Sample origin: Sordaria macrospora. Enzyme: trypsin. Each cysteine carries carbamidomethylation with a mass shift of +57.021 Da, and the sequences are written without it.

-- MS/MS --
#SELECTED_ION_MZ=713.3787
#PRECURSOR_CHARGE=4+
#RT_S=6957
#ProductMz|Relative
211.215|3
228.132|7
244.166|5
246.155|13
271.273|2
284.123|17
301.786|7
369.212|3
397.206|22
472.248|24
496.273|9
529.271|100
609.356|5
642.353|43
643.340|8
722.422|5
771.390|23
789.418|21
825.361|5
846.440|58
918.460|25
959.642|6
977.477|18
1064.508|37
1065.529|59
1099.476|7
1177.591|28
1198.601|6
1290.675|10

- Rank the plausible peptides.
  KIEGSQQFFPADLVLLSMGFLGPEAR
Estimated confidence: 99%

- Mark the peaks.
  246.16,y2
284.12,internal PAD
397.21,internal PADL
472.25,y4
496.27,internal PADLV
529.27,y5
609.36,internal PADLVL
642.35,y6
643.34,b6
771.39,b7
789.42,y7
846.44,y8
918.46,b8
977.48,y9
1064.51,y10
1065.53,b9
1177.59,y11
1290.68,y12

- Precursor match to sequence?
  The error is +2.5 ppm relative to the theoretical m/z of 713.3769.

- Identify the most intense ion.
  For m/z 529.271, the assignment is y5: the last 5 residues (GPEAR), charge 1+.

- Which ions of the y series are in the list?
  y2, y4, y5, y6, y7, y8, y9, y10, y11 and y12.

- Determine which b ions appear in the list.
  b6, b7, b8 and b9.